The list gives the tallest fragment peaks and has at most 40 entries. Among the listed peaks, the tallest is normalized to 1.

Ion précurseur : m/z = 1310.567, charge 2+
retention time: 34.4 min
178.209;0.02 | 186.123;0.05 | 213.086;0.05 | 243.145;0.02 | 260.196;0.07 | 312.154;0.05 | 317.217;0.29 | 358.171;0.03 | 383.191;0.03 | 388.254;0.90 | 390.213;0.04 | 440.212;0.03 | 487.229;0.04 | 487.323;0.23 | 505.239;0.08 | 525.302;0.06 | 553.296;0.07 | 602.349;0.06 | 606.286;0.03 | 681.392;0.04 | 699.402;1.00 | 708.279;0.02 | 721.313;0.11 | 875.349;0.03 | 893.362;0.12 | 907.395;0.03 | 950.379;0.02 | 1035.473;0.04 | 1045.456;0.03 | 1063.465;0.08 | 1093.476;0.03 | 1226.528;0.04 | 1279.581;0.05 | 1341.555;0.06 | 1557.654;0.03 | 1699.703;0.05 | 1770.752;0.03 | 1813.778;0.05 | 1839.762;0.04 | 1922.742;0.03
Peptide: FGGKDTDGDGIYDKDDAC[Trioxidation]PDVAGLK 90%
PTMs: trioxidation on C18
Molecular formula: C109H166N28O45S
Theoretical neutral mass: 2619.1283 Da
Share of listed intensity explained: 92%
Protein match: OmpA/MotB domain protein (Fjoh_0697, A5FM39)
Residues: 216-240
Protein's organism: Flavobacterium johnsoniae
Observed mass: 2619.119 Da
Order not shown by the fragments: F1-K4, G8-D9, K14-D16, L24-K25
Identified fragments: 186.123: internal GK | 213.086: internal PD | 243.145: internal GGK | 260.196: y2 | 312.154: internal PDV | 317.217: y3 | 358.171: internal GGKD | 383.191: internal PDVA | 388.254: y4 | 390.213: b4 | 440.212: internal PDVAG | 487.229: b5-H2O | 487.323: y5 | 505.239: b5 | 553.296: internal PDVAGL | 602.349: y6 | 606.286: b6 | 681.392: y7-H2O | 699.402: y7 | 721.313: b7 | 875.349: b9-H2O | 893.362: b9 | 950.379: b10 | 1035.473: a11 | 1045.456: b11-H2O | 1063.465: b11 | 1226.528: b12 | 1279.581: y12 | 1341.555: b13 | 1699.703: b16 | 1770.752: b17

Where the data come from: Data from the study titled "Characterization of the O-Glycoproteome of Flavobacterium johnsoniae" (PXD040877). The sample under study is from Flavobacterium johnsoniae UW101. Sample details: strain: UW101; extract: SDS-PAGE gel bands, trypsin digest. Proteolysis was carried out with trypsin. MS instrument: Orbitrap Fusion Lumos.